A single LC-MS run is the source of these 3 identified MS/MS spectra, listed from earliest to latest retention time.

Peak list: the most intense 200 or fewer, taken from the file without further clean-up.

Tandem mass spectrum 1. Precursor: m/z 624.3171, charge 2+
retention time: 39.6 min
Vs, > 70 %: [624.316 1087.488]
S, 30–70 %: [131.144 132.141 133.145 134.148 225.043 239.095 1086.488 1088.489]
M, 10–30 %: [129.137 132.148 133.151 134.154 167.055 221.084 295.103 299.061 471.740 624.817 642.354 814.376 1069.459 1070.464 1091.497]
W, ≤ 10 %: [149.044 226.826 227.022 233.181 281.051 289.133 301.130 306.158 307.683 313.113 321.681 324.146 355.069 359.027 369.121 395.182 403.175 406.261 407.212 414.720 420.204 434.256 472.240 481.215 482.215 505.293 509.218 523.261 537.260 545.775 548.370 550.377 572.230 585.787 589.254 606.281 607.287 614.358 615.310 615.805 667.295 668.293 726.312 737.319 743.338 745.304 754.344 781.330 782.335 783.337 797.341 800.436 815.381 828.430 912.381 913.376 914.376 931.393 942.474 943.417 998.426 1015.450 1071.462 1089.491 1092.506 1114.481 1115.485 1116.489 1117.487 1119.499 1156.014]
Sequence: [+304.2071]-Q[+0.9840]AHWNMR, probability 99%
PTMs: a TMTpro tag on the N-terminus and deamidation on Q1
Calculated monoisotopic mass: 1246.6202 Da
Precursor error: -0.4 ppm
Matched peaks: 624.316 precursor++, 132.141 tag reporter, 131.144 tag reporter, 133.145 tag reporter, 134.148 tag reporter, 132.148 tag reporter, 133.151 tag reporter, 814.376 y6, 129.137 tag reporter, 134.154 tag reporter, 642.354 b3, 471.740 b5++, 624.817 precursor++ M+1, 505.293 b2, 434.256 b1, 606.281 y4, 615.805 precursor-NH3++, 614.358 a3, 306.158 y2, 942.474 b5, 414.720 b4++, 743.338 y5, 420.204 y3, 403.175 y3-NH3, 607.287 y4 M+1, 726.312 y5-NH3, 589.254 y4-NH3, 615.310 precursor-H2O++, 472.240 b5++ M+1, 537.260 b6++, 406.261 a1, 815.381 y6 M+1, 800.436 a4, 289.133 y2-NH3, 828.430 b4

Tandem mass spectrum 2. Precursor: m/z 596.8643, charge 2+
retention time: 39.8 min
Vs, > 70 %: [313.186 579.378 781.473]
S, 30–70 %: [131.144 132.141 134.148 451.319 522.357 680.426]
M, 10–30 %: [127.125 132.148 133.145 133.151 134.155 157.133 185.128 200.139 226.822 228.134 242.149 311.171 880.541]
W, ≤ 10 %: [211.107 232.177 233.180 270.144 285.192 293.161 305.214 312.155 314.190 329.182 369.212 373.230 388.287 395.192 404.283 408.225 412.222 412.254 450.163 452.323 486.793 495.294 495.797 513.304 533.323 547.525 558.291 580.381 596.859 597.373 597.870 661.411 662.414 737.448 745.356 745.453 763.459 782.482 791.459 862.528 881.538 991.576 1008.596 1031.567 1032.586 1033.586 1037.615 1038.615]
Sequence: AIQVTTGAK[+304.2071], probability 99%
PTMs: a TMTpro tag on K9
Calculated monoisotopic mass: 1191.7148 Da
Precursor error: -0.6 ppm
Matched peaks: 781.473 y5, 313.186 b3, 579.378 y3, 680.426 y4, 451.319 y1, 134.148 tag reporter, 132.141 tag reporter, 131.144 tag reporter, 522.357 y2, 157.133 a2, 880.541 y6, 133.145 tag reporter, 185.128 b2, 132.148 tag reporter, 133.151 tag reporter, 200.139 internal QV-CO, 127.125 tag reporter, 134.155 tag reporter, 228.134 internal QV, 311.171 internal QVT-H2O, 242.149 internal IQ, 412.254 b4, 662.414 y4-H2O, 495.797 y7-H2O++, 305.214 intact tag, 329.182 internal QVT, 763.459 y5-H2O, 580.381 y3 M+1, 314.190 b3 M+1, 782.482 y5 M+1, 991.576 y7-NH3, 452.323 y1 M+1, 862.528 y6-H2O, 285.192 a3, 495.294 b5-H2O, 1008.596 y7, 881.538 y6 M+1, 513.304 b5

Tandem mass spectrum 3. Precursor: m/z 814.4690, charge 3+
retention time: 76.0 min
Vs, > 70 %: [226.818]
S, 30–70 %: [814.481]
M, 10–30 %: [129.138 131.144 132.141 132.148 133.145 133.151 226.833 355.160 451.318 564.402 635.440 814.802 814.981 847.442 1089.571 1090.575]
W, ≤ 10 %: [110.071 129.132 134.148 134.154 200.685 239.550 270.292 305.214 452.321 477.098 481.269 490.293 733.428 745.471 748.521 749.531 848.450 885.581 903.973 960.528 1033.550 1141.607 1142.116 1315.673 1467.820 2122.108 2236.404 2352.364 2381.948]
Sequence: [+304.2071]-GQIQ[+0.9840]DIEPEQIHLAIK[+304.2071], probability 90%
PTMs: a TMTpro tag on the N-terminus, deamidation on Q4 and a TMTpro tag on K16
Calculated monoisotopic mass: 2440.3823 Da
Precursor error: +1.2 ppm
Matched peaks: 847.442 b5, 635.440 y3, 451.318 y1, 131.144 tag reporter, 1089.571 b7, 133.145 tag reporter, 132.141 tag reporter, 132.148 tag reporter, 1090.575 b7 M+1, 129.138 tag reporter, 564.402 y2, 133.151 tag reporter, 355.160 internal PEQ, 134.148 tag reporter, 748.521 y4, 848.450 b5 M+1, 110.071 Imm-H, 134.154 tag reporter, 885.581 y5, 960.528 b6, 903.973 b13++, 129.132 tag reporter, 1315.673 b9, 452.321 y1 M+1, 305.214 intact tag, 490.293 b2, 749.531 y4 M+1

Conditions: Proteolysis was carried out with trypsin. Mass spectrometer used: Orbitrap Fusion Lumos.